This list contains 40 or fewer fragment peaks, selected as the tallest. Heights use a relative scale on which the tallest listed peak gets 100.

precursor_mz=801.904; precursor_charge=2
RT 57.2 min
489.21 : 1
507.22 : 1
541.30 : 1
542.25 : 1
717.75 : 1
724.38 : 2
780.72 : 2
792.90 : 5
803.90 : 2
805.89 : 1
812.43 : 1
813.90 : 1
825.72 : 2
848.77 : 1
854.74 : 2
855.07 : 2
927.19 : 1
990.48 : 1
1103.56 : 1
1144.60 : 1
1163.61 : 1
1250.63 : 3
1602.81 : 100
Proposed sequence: ANGPTTPEADEILFK (45%); else another sequence or form (55%)
Neutral mass: 1601.793 Da
Fragment matches:
  542.25 b6
  792.90 precursor-H2O 2+
  1144.60 y10-H2O
  1602.81 precursor

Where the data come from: Sample organism: Cuniculiplasma divulgatum. Sample conditions: strain: S5 (JCM 30642T); material: cells; medium: modified DSMZ medium 88. The digest was prepared with trypsin.